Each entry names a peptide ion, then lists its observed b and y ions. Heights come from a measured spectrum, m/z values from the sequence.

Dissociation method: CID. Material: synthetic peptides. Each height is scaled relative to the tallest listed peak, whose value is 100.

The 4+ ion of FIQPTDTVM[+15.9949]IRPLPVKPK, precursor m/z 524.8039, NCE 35
    ion at 612.685, 100 "y16+++"
    ion at 597.873, 71 "y10++"
    ion at 389.218, 68 "b3"
    ion at 261.160, 44 "b2"
    ion at 755.445, 20 "y13++"
    ion at 647.407, 16 "y11++"
    ion at 465.623, 15 "y12+++"
    ion at 697.931, 12 "y12++"
    ion at 803.393, 10 "b7"
    ion at 431.941, 9 "y11+++"
    ion at 568.382, 9 "y5"
    ion at 537.648, 7 "y14+++"
    ion at 467.813, 7 "y8++"
    ion at 805.969, 6 "y14++"
    ion at 764.913, 5 "b13++"
    ion at 778.519, 5 "y7"
    ion at 702.346, 5 "b6"
    ion at 471.329, 4 "y4"
    ion at 284.694, 3 "y5++"
    ion at 650.380, 3 "y17+++"
    ion at 650.701, 3 "b17+++"
    ion at 681.466, 2 "y6"
    ion at 659.845, 2 "b11++"
    ion at 854.495, 2 "y15++"
    ion at 244.166, 2 "y2"
    ion at 372.261, 2 "y3"
    ion at 486.271, 2 "b4"
    ion at 587.319, 2 "b5"
    ion at 902.462, 1 "b8"
    ion at 708.371, 1 "b12++"
    ion at 260.178, 1 "y7+++"
    ion at 312.211, 1 "y8+++"
    ion at 349.906, 1 "y9+++"
    ion at 618.350, 1 "b16+++"
    ion at 1049.497, 1 "b9"
    ion at 236.168, 1 "y4++"
    ion at 918.524, 1 "y16++"
    ion at 341.237, 1 "y6++"
    ion at 934.620, 1 "y8"
    ion at 813.440, 1 "b14++"

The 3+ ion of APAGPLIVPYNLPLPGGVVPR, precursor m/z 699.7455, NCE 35
    ion at 891.541, 100 "y9"
    ion at 681.404, 81 "y7"
    ion at 446.274, 52 "y9++"
    ion at 341.206, 44 "y7++"
    ion at 1093.604, 41 "b11"
    ion at 1206.688, 39 "b12"
    ion at 719.445, 23 "b8"
    ion at 620.377, 14 "b7"
    ion at 584.352, 10 "y6"
    ion at 1416.825, 9 "b14"
    ion at 502.816, 9 "y10++"
    ion at 739.430, 8 "y14++"
    ion at 794.488, 5 "y8"
    ion at 979.561, 5 "b10"
    ion at 527.330, 4 "y5"
    ion at 371.240, 4 "y3"
    ion at 689.896, 4 "y13++"
    ion at 272.172, 3 "y2"
    ion at 1004.625, 2 "y10"
    ion at 559.838, 2 "y11++"
    ion at 470.309, 1 "y4"
    ion at 641.369, 1 "y12++"
    ion at 929.551, 1 "y18++"
    ion at 507.293, 1 "b6"
    ion at 852.514, 1 "y16++"
    ion at 816.498, 1 "b9"
    ion at 1118.668, 1 "y11"
    ion at 397.748, 1 "y8++"
    ion at 901.040, 1 "y17++"
    ion at 297.156, 1 "b4"
    ion at 394.208, 1 "b5"
    ion at 965.070, 1 "y19++"
    ion at 240.134, 1 "b3"
    ion at 1013.596, 1 "y20++"
    ion at 264.169, 1 "y5++"
    ion at 1303.741, 1 "b13"

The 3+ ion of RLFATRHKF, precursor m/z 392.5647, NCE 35
    ion at 505.804, 100 "b8++"
    ion at 441.756, 36 "b7++"
    ion at 166.086, 34 "y1"
    ion at 373.227, 19 "b6++"
    ion at 380.217, 11 "y6++"
    ion at 294.174, 10 "y4++"
    ion at 294.181, 10 "y2"
    ion at 488.298, 4 "b4"
    ion at 417.261, 4 "b3"
    ion at 295.176, 3 "b5++"
    ion at 745.447, 3 "b6"
    ion at 344.698, 2 "y5++"
    ion at 510.293, 2 "y8++"
    ion at 453.751, 2 "y7++"
    ion at 270.192, 2 "b2"
    ion at 589.346, 1 "b5"
    ion at 688.389, 1 "y5"
    ion at 431.240, 1 "y3"
    ion at 587.341, 1 "y4"
    ion at 759.426, 1 "y6"
    ion at 216.124, 1 "y3++"
    ion at 209.134, 1 "b3++"
    ion at 882.506, 1 "b7"
    ion at 906.494, 1 "y7"
    ion at 1019.578, 1 "y8"

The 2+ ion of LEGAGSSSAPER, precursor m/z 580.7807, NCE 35
    ion at 918.428, 100 "y10"
    ion at 790.369, 73 "y8"
    ion at 401.214, 54 "y3"
    ion at 646.315, 39 "y6"
    ion at 559.283, 29 "y5"
    ion at 459.717, 27 "y10++"
    ion at 733.348, 26 "y7"
    ion at 243.134, 26 "b2"
    ion at 472.251, 23 "y4"
    ion at 760.347, 18 "b9"
    ion at 371.193, 16 "b4"
    ion at 300.155, 14 "b3"
    ion at 861.406, 12 "y9"
    ion at 515.246, 10 "b6"
    ion at 524.239, 9 "y11++"
    ion at 428.214, 5 "b5"
    ion at 689.310, 5 "b8"
    ion at 986.443, 3 "b11"
    ion at 602.278, 3 "b7"
    ion at 175.119, 2 "y1"
    ion at 1047.470, 1 "y11"
    ion at 304.162, 1 "y2"
    ion at 857.400, 1 "b10"
    ion at 367.177, 1 "y7++"
    ion at 323.661, 1 "y6++"

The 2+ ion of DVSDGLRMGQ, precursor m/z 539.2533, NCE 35
    ion at 432.206, 100 "y8++"
    ion at 863.404, 77 "y8"
    ion at 661.345, 60 "y6"
    ion at 491.239, 57 "y4"
    ion at 743.368, 34 "b7"
    ion at 417.162, 32 "b4"
    ion at 587.267, 29 "b6"
    ion at 776.372, 28 "y7"
    ion at 215.103, 28 "b2"
    ion at 335.138, 22 "y3"
    ion at 874.409, 17 "b8"
    ion at 931.430, 16 "b9"
    ion at 604.324, 14 "y5"
    ion at 474.183, 13 "b5"
    ion at 302.135, 10 "b3"
    ion at 204.098, 7 "y2"
    ion at 481.740, 7 "y9++"
    ion at 466.219, 6 "b9++"
    ion at 388.690, 3 "y7++"
    ion at 331.176, 2 "y6++"
    ion at 372.188, 1 "b7++"
    ion at 962.472, 1 "y9"

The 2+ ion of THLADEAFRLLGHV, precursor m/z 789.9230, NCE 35
    ion at 731.383, 100 "b13++"
    ion at 1267.679, 50 "b11"
    ion at 1041.511, 40 "b9"
    ion at 1041.584, 40 "y9"
    ion at 1227.648, 32 "y11"
    ion at 1340.732, 25 "y12"
    ion at 1324.701, 24 "b12"
    ion at 538.262, 24 "b5"
    ion at 538.335, 24 "y5"
    ion at 1156.611, 21 "y10"
    ion at 352.198, 17 "b3"
    ion at 312.167, 16 "y3"
    ion at 694.436, 16 "y6"
    ion at 912.541, 13 "y8"
    ion at 841.504, 13 "y7"
    ion at 1154.595, 12 "b10"
    ion at 738.342, 12 "b7"
    ion at 667.305, 11 "b6"
    ion at 670.870, 10 "y12++"
    ion at 239.114, 9 "b2"
    ion at 885.410, 9 "b8"
    ion at 425.251, 7 "y4"
    ion at 662.854, 7 "b12++"
    ion at 739.399, 7 "y13++"
    ion at 577.801, 6 "b10++"
    ion at 255.145, 5 "y2"
    ion at 423.235, 4 "b4"
    ion at 634.343, 4 "b11++"
    ion at 614.328, 3 "y11++"
    ion at 521.259, 2 "b9++"
    ion at 521.296, 2 "y9++"
    ion at 421.256, 2 "y7++"
    ion at 443.209, 2 "b8++"
    ion at 1461.760, 1 "b13"
    ion at 369.674, 1 "b7++"

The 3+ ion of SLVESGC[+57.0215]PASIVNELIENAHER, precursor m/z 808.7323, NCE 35
    ion at 846.439, 100 "y15++"
    ion at 733.319, 10 "b7"
    ion at 429.234, 6 "b4"
    ion at 300.192, 6 "b3"
    ion at 516.266, 5 "b5"
    ion at 762.394, 5 "y13++"
    ion at 573.288, 3 "b6"
    ion at 755.343, 2 "y6"
    ion at 718.878, 2 "y12++"
    ion at 662.336, 2 "y11++"
    ion at 797.913, 2 "y14++"
    ion at 626.300, 2 "y5"
    ion at 868.427, 1 "y7"
    ion at 981.511, 1 "y8"
    ion at 1323.665, 1 "y11"
    ion at 441.220, 1 "y3"
    ion at 901.408, 1 "b9"
    ion at 1224.597, 1 "y10"
    ion at 512.258, 1 "y4"
    ion at 612.802, 1 "y10++"
    ion at 304.162, 1 "y2"
    ion at 830.371, 1 "b8"
    ion at 988.440, 1 "b10"
    ion at 1101.525, 1 "b11"
    ion at 1200.593, 1 "b12"
    ion at 1110.554, 1 "y9"
    ion at 491.259, 1 "y8++"
    ion at 1436.749, 1 "y12"
    ion at 1443.678, 1 "b14"
    ion at 1169.079, 1 "y21++"
    ion at 1691.871, 1 "y15"
    ion at 313.654, 1 "y5++"
    ion at 1556.762, 1 "b15"
    ion at 1523.781, 1 "y13"

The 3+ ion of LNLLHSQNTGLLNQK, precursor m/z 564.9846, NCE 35
    ion at 733.410, 100 "y13++"
    ion at 502.298, 88 "y4"
    ion at 672.404, 76 "y6"
    ion at 511.275, 46 "b9++"
    ion at 790.431, 35 "y14++"
    ion at 676.868, 31 "y12++"
    ion at 389.214, 22 "y3"
    ion at 773.452, 19 "y7"
    ion at 228.134, 19 "b2"
    ion at 615.382, 18 "y5"
    ion at 596.328, 17 "b11++"
    ion at 539.786, 15 "b10++"
    ion at 652.870, 13 "b12++"
    ion at 551.796, 12 "y10++"
    ion at 403.730, 9 "b7++"
    ion at 460.751, 9 "b8++"
    ion at 620.326, 9 "y11++"
    ion at 806.452, 8 "b7"
    ion at 387.229, 7 "y7++"
    ion at 887.495, 7 "y8"
    ion at 444.251, 7 "y8++"
    ion at 341.218, 7 "b3"
    ion at 508.280, 6 "y9++"
    ion at 454.302, 5 "b4"
    ion at 920.495, 5 "b8"
    ion at 678.393, 4 "b6"
    ion at 1078.564, 4 "b10"
    ion at 591.361, 4 "b5"
    ion at 709.891, 3 "b13++"
    ion at 336.706, 3 "y6++"
    ion at 1021.543, 2 "b9"
    ion at 339.700, 2 "b6++"
    ion at 308.195, 2 "y5++"
    ion at 1191.648, 1 "b11"
    ion at 275.171, 1 "y2"
    ion at 1304.732, 1 "b12"
    ion at 1102.585, 1 "y10"
    ion at 296.184, 1 "b5++"
    ion at 195.111, 1 "y3++"

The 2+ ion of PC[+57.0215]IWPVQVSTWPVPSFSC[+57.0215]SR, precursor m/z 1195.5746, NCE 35
    ion at 1036.488, 100 "y9"
    ion at 840.367, 87 "y7"
    ion at 1833.895, 44 "y16"
    ion at 1410.647, 35 "y12"
    ion at 1354.661, 27 "b11"
    ion at 1222.567, 26 "y10"
    ion at 1550.782, 25 "b13"
    ion at 980.502, 21 "b8"
    ion at 1168.582, 17 "b10"
    ion at 557.254, 15 "b4"
    ion at 1509.715, 14 "y13"
    ion at 1637.774, 13 "y14"
    ion at 1323.615, 10 "y11"
    ion at 881.434, 8 "b7"
    ion at 753.375, 7 "b6"
    ion at 1067.534, 7 "b9"
    ion at 371.175, 6 "b3"
    ion at 939.435, 4 "y8"
    ion at 509.214, 4 "y4"
    ion at 656.282, 3 "y5"
    ion at 917.451, 3 "y16++"
    ion at 1736.842, 2 "y15"
    ion at 743.314, 2 "y6"
    ion at 1881.936, 2 "b16"
    ion at 1067.033, 2 "y18++"
    ion at 654.307, 1 "b5"
    ion at 422.182, 1 "y3"
    ion at 1451.714, 1 "b12"
    ion at 611.787, 1 "y10++"
    ion at 755.361, 1 "y13++"
    ion at 1734.867, 1 "b15"
    ion at 662.311, 1 "y11++"
    ion at 1647.835, 1 "b14"
    ion at 1147.048, 1 "y19++"
    ion at 868.925, 1 "y15++"
    ion at 819.391, 1 "y14++"
    ion at 705.827, 1 "y12++"
    ion at 1968.968, 1 "b17"